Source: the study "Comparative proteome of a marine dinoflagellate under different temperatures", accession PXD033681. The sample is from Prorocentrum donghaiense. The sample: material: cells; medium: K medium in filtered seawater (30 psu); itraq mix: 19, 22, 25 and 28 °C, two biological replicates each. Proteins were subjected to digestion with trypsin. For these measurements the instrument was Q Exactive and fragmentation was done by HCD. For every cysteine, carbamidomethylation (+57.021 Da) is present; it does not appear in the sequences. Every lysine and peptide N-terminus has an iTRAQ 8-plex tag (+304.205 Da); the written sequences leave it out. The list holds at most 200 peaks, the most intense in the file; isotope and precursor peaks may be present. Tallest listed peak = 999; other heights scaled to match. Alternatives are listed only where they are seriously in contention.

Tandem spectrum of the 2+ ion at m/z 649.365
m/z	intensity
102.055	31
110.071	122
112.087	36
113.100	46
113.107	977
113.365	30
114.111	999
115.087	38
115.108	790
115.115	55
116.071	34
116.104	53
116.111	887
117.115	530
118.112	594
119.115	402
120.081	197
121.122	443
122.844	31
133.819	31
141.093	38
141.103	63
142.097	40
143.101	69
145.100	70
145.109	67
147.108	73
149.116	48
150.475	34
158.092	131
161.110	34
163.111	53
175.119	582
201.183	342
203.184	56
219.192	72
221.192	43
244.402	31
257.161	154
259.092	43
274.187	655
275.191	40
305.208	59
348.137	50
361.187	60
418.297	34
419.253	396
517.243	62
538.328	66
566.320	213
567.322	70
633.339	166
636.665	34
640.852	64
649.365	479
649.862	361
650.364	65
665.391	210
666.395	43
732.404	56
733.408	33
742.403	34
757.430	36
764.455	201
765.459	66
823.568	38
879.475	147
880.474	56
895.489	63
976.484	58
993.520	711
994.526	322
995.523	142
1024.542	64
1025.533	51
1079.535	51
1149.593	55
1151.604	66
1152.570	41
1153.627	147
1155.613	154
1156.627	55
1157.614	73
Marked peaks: [(114.111, "tag reporter"), (113.107, "tag reporter"), (116.111, "tag reporter"), (115.108, "tag reporter"), (274.187, "y2"), (118.112, "tag reporter"), (175.119, "y1"), (117.115, "tag reporter"), (649.365, "precursor++"), (121.122, "tag reporter"), (119.115, "tag reporter"), (419.253, "b1"), (649.862, "precursor++ isotope"), (566.320, "b2"), (665.391, "b3"), (764.455, "b4"), (633.339, "y5"), (257.161, "y2-NH3"), (879.475, "y7"), (158.092, "y1-NH3"), (567.322, "b2 isotope"), (538.328, "a2"), (765.459, "b4 isotope"), (650.364, "precursor++ 2nd isotope"), (1024.542, "b6"), (640.852, "precursor-NH3++"), (895.489, "b5"), (517.243, "y4-NH3"), (880.474, "y7 isotope"), (732.404, "y6"), (115.115, "tag reporter"), (116.104, "tag reporter"), (666.395, "b3 isotope"), (275.191, "y2 isotope"), (112.087, "immonium R-NH3"), (733.408, "y6 isotope"), (102.055, "immonium E")]
Peptide call: NFVVMEVR - almost certain
Mods: only the fixed ones | Explained intensity: 72% | Cleavages seen: 7 of 7 | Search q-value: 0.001 | Measured neutral mass: 1296.715 Da | Residues whose order the peaks leave open: none